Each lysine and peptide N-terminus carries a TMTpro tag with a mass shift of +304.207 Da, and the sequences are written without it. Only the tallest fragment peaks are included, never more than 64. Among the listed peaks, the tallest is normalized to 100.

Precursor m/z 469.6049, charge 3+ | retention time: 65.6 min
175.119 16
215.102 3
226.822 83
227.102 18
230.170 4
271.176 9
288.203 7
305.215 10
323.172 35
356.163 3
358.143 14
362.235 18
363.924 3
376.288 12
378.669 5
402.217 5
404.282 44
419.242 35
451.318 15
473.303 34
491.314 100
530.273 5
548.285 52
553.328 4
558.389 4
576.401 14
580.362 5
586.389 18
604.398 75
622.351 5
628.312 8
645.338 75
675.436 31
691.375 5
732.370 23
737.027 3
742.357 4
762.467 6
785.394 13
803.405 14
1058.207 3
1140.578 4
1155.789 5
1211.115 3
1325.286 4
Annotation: y1 at 175.12 | y2 at 288.20 | y3 at 419.24 | y4 at 548.29 | y5 at 645.34 | y5++ at 323.17 | y6 at 732.37 | y7 at 803.41 | b1 at 404.28 | b2 at 491.31 | b3 at 604.40 | b4 at 675.44 | b5 at 762.47 | y2-NH3 at 271.18 | y3-NH3 at 402.22 | y4-H2O at 530.27 | y5-NH3 at 628.31 | y7-H2O at 785.39 | b2-H2O at 473.30 | b3-H2O at 586.39 | a1 at 376.29 | a3 at 576.40 | PE internal at 227.10 | PEM internal at 358.14 | intact tag at 305.22
Top candidate: VSLASPEMIR
Confidence in the match: 0.99
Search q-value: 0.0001 | Order not fixed by the main ion series: none

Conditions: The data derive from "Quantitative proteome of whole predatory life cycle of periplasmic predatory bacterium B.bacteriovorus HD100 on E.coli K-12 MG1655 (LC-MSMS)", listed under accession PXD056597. Sampled organism(s): Bdellovibrio bacteriovorus HD100. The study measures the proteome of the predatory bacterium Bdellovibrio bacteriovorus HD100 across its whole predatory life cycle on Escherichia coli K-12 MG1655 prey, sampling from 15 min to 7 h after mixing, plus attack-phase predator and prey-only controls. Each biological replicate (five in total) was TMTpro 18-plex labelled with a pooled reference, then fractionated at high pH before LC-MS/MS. Sample conditions: strain: HD100 and K-12 MG1655; material: cell pellet; genotype: wild type; medium: Ca/HEPES buffer. Peptides were generated by digestion with trypsin. Note that the instrument was Orbitrap Fusion Lumos.